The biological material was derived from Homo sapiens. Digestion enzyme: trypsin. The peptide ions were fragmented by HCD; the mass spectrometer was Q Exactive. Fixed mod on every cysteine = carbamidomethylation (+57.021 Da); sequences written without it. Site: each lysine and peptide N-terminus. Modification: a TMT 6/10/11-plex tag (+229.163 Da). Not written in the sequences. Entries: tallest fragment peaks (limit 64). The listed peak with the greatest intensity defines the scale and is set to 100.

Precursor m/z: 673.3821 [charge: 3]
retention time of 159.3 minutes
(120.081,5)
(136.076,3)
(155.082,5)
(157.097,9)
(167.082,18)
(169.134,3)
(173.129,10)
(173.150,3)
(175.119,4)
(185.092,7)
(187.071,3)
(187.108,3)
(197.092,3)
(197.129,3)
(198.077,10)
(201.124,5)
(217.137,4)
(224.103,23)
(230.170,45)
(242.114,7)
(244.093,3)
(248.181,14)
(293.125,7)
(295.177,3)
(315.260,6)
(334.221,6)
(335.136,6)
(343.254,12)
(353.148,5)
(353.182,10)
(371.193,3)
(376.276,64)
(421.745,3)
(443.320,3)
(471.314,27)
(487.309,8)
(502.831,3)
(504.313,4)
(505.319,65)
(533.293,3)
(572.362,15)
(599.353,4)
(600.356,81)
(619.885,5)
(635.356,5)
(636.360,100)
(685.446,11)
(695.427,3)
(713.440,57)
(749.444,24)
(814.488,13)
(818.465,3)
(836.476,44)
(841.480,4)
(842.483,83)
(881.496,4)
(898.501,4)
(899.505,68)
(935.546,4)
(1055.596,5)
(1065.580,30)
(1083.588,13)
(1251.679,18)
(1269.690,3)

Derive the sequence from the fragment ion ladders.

Precursor neutral mass is 2017.124 Da (m/z 673.3821, charge state 3+).

In the y series, reading runs from the C-terminus and begins at water plus a proton (19.018):
y1 376.276: +357.258 = K(+229.16)
y2 505.319: +129.043 = E
y3 636.360: +131.041 = M
y4 749.444: +113.084 = L/I
y5 836.476: +87.032 = S
y6 935.546: +99.070 = V
Remainder from the last y ion to MH+: 1082.59 = residues left unassigned

b-ion series, N-terminus onward, starting at 1.007 (a proton):
b1 343.254: +342.247 = L/I with the terminal +229.16
b2 471.314: +128.060 = Q
b3 600.356: +129.042 = E
b4 713.440: +113.084 = L/I
b5 842.483: +129.043 = E
b6 899.505: +57.022 = G
b8 1083.588: +184.083 = possibly P + S (order not shown)
b10 1269.690: +186.102 = possibly S + V (order not shown)

The steps fix LQELEG(184.083 Da)VSLMEK, where a mass stands for residues that they leave open. L is written for L/I.

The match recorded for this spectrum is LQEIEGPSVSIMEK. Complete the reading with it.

- PS: calculated 184.085, observed 184.083
Its calculated mass is 2017.117 Da, and the precursor gives 2017.124.

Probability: 99%
Peak identities: 155.082: internal GP, 157.097: internal PS-CO, 167.082: internal PS-H2O, 173.129: internal SI-CO, 185.092: internal PS, 187.071: internal EG, 187.108: internal SV, 201.124: internal SI, 224.103: internal GPS-H2O, 230.170: intact tag, 242.114: internal GPS, 315.260: a1, 343.254: b1, 353.182: internal QEI-H2O, 371.193: internal QEI, 376.276: y1, 443.320: a2, 471.314: b2, 487.309: y2-H2O, 505.319: y2, 572.362: a3, 600.356: b3, 636.360: y3, 685.446: a4, 695.427: b4-H2O, 713.440: b4, 749.444: y4, 814.488: a5, 818.465: y5-H2O, 836.476: y5, 842.483: b5, 881.496: b6-H2O, 899.505: b6, 935.546: y6, 1055.596: a8, 1065.580: b8-H2O, 1083.588: b8, 1251.679: b10-H2O, 1269.690: b10